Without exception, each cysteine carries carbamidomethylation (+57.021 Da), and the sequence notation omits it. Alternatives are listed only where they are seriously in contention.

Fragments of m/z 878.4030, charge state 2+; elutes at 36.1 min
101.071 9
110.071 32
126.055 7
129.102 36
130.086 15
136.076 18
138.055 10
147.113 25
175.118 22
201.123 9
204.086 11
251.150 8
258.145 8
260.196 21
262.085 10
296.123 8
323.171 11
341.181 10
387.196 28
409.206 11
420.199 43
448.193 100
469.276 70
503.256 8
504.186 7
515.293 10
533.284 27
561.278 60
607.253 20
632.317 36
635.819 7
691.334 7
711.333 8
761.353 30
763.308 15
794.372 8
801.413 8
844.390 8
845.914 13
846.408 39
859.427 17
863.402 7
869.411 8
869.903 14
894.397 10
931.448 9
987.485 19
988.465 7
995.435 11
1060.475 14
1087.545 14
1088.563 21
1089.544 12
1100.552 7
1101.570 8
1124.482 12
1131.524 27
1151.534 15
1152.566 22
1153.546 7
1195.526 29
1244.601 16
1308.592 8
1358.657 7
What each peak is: 147.11 (y1 +K) | 260.20 (y2 +L) | 894.40 (y8) | 995.44 (y9 +T) | 1124.48 (y10 +E) | 1195.53 (y11 +A) | 1308.59 (y12 +L) | 448.19 (b4) | 561.28 (b5 +L) | 632.32 (b6 +A) | 761.35 (b7 +E) | 129.10 (y1-H2O) | 130.09 (y1-NH3) | 931.45 (y9-CH4SO) | 1131.52 (y11-CH4SO) | 1244.60 (y12-CH4SO) | 844.39 (b8-H2O) | 420.20 (a4) | 533.28 (a5) | 101.07 (Q immonium) | 110.07 (H immonium)
Candidate sequences:
  [-17.0265]-QAQHLAETGSNM[+15.9949]NDLK, probability 90%
Molecular formula: C71H114N22O28S | Precursor mass error: +1.2 ppm | Matched intensity: 49% | Taxon: Homo sapiens | Observed mass: 1754.791 Da | Stretches of unproven order: Q1-H4, G9-D14

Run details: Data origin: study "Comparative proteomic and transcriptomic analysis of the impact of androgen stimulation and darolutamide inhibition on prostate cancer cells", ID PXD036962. The sample derives from Homo sapiens. Sample details: strain: VCaP; material: prostate cancer cell line. The proteins were cleaved with trypsin. How were the spectra acquired? On Q Exactive Plus, using HCD.